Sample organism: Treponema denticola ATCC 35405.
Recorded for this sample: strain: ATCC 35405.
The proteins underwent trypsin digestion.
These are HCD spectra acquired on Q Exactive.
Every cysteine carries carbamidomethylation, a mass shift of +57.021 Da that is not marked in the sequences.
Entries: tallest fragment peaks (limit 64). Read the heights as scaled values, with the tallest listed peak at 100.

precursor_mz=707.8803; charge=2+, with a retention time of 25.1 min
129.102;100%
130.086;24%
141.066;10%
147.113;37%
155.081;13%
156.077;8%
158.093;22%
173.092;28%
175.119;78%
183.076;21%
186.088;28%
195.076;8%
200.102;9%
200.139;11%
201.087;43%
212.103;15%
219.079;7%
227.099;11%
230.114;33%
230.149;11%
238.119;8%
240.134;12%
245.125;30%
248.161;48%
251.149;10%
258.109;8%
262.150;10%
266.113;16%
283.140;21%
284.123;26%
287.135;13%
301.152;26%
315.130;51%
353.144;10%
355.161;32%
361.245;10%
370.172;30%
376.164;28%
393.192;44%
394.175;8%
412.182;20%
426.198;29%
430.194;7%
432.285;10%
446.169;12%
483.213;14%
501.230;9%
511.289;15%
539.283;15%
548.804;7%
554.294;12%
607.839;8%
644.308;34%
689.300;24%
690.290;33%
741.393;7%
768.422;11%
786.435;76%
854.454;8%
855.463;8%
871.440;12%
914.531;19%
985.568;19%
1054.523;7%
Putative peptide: EATQAKPEQALTK
Reliability: secure, 99%
Mods: none
Formula: C60H103N17O22
Precursor error: -0.2 ppm
Cleavages seen: 8 of 12
From protein: site-specific DNA-methyltransferase (adenine-specific) (hsdM-2, Q73J30)
Residues: 5-17
Order not shown by the fragments: E1-A2, T3-Q4, P7-Q9
Assignments: 129.102 is y1-H2O; 786.435 is y7; 248.161 is y2; 201.087 is b2; 147.113 is y1; 355.161 is int PEQ; 426.198 is int PEQA; 173.092 is a2; 301.152 is int ATQ; 284.123 is b3-H2O; 130.086 is y1-NH3; 283.140 is int ATQ-H2O; 183.076 is b2-H2O; 412.182 is b4-H2O; 985.568 is y9; 914.531 is y8; 539.283 is int PEQAL; 230.149 is y2-H2O; 768.422 is y7-H2O; 361.245 is y3; 432.285 is y4; 501.230 is b5; 607.839 is y11²⁺; 1054.523 is b10; 430.194 is b4; 548.804 is y10-NH3²⁺